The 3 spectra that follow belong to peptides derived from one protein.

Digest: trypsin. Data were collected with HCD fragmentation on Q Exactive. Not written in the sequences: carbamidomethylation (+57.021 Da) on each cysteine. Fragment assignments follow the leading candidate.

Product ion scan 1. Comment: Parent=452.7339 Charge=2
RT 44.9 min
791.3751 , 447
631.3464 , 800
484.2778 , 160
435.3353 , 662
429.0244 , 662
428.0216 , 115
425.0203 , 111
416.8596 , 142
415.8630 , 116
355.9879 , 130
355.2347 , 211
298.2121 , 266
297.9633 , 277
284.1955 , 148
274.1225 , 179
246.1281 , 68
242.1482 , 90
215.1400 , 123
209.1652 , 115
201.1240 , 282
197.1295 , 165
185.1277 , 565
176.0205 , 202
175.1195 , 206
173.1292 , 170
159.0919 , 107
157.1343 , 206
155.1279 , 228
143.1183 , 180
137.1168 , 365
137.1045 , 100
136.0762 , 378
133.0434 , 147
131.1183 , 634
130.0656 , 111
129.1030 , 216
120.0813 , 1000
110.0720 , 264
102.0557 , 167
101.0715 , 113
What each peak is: y1 +R(+10) at 185.1277; y2 +L at 298.2121; y3 +G at 355.2347; y4 +E at 484.2778; y5 +F at 631.3464; y6 +C at 791.3751; b2 +LC at 274.1225; a2 at 246.1281; imm(E) at 102.0557; imm(F) at 120.0813; imm(C(cam)) at 133.0434
Putative peptide: LCFEGLR(+10), probability 0.99

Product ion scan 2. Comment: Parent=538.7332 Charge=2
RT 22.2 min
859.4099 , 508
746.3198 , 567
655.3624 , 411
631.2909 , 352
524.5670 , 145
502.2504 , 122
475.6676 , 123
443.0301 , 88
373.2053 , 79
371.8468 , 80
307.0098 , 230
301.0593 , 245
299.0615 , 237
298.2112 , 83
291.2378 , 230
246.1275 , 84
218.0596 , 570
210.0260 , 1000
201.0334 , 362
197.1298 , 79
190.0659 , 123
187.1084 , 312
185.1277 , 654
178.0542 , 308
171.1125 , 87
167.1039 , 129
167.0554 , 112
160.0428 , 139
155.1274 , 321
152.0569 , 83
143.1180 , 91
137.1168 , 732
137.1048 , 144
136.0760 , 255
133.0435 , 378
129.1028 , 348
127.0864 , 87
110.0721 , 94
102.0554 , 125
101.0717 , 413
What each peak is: y1 +R(+10) at 185.1277; y3 +TS at 373.2053; y4 +E at 502.2504; y5 +E at 631.2909; y6 +D at 746.3198; y7 +L at 859.4099; b2 +GC at 218.0596; a2 at 190.0659; imm(E) at 102.0554; imm(C(cam)) at 133.0435
Putative peptide: GCLDEETSR(+10), probability 0.99

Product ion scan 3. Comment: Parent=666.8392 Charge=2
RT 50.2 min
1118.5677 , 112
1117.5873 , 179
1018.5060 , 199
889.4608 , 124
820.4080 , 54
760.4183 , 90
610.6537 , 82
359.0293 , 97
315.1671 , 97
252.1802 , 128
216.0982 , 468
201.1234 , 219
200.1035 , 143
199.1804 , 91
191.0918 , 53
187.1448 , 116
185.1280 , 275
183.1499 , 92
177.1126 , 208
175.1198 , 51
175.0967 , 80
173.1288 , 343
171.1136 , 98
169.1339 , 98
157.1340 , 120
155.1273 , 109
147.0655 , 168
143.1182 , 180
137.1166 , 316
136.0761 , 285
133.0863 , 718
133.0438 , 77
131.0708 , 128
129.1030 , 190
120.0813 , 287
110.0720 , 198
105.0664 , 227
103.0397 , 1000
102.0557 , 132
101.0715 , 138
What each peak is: y1 +R(+10) at 185.1280; y6 at 760.4183; y7 +E at 889.4608; y8 +E at 1018.5060; y9 +V at 1117.5873; b2 +SQ at 216.0982; b3 +V at 315.1671; imm(Q) at 101.0715; imm(E) at 102.0557; imm(F) at 120.0813
Putative peptide: SQVEEELFSVR(+10), probability 0.99

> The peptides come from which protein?
Plectin (PLEC, Q15149, Homo sapiens).